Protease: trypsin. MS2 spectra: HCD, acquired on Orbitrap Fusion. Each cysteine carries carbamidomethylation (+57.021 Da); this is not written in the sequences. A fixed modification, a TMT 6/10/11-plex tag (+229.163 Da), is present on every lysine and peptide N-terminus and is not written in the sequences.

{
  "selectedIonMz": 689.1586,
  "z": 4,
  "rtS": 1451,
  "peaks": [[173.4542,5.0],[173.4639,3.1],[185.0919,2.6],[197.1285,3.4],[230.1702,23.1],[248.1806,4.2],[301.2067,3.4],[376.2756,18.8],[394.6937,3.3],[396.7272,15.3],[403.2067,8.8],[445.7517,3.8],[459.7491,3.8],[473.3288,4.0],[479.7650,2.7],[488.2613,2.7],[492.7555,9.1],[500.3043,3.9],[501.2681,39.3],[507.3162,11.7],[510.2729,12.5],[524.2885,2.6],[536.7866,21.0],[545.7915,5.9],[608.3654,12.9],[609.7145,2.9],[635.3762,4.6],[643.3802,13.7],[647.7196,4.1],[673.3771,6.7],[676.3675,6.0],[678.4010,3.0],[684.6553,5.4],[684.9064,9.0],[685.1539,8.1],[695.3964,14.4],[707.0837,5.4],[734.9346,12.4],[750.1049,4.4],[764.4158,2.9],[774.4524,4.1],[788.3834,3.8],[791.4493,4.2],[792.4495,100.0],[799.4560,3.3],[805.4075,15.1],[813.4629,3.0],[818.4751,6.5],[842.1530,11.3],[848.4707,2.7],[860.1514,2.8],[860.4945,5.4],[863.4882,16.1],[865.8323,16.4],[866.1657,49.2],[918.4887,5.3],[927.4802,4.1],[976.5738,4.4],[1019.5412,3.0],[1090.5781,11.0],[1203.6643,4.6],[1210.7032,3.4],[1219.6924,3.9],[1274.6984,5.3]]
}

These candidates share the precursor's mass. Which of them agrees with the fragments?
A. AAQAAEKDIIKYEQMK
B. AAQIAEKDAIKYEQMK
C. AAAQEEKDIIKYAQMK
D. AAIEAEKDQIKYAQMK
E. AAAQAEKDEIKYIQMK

B; AAQIAEKDAIKYEQMK. How many b and y ions match? 11 for A, 15 for B, 6 for C, 6 for D and 7 for E.

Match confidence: 99%
Labelled peaks:
cleaved tag	230.1702
b1+	301.2067
y1+	376.2756
b3+	500.3043
y2+	507.3162
b11+++	609.7145
y3+	635.3762
b8++	643.3802
y10+++	647.7196
precursor-H2O++++	684.6553
precursor-NH3++++	684.9064
precursor-NH3++++ M+1	685.1539
b13+++	707.0837
y8++	734.9346
y4+	764.4158
y9++	792.4495
b6+	813.4629
y15+++	818.4751
y5+	927.4802